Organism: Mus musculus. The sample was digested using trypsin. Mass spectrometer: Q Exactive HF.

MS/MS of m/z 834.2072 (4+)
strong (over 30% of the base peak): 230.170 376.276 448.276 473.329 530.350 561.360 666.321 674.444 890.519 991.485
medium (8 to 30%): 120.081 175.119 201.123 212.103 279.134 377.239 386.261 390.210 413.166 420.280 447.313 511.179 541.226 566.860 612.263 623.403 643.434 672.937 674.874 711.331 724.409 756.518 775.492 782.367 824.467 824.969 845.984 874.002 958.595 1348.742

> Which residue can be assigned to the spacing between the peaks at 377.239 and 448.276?
The spacing of 71.037 matches alanine (A), whose residue mass is 71.037.

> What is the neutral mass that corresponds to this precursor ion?
Using (m/z − 1.00728) × 4, the mass is 3332.800 Da.

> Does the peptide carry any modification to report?
Affirmative: a TMT 6/10/11-plex tag on the N-terminus and a TMT 6/10/11-plex tag on K18.

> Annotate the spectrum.
y1 +R (175.119), y3 +TN (390.210), y5 +FE (666.321), y8 +PID (991.485), y9 +K(+229.16) (1348.742), y9 2+ (674.874), y10 2+ +V (724.409), y12 2+ +TV (824.467), y13 2+ +V (874.002), b1 +(+229.16)-F (377.239), b2 +A (448.276), b3 +I (561.360), b4 +L (674.444), b5 +T (775.492), b6 +D (890.519), a2 (420.280), internal VT (201.123), internal PN (212.103), Imm-F (120.081), intact tag (230.170), y12 2+ M+1 (824.969)

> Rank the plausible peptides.
(+229.16)-FAILTDPNSNDGLVTVVK(+229.16)PIDFETNR
Est. probability: 0.99
Not ruled out: -

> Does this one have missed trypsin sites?
Missed cleavages: none.

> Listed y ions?
y1, y3, y5, y8, y9, y10, y12 and y13.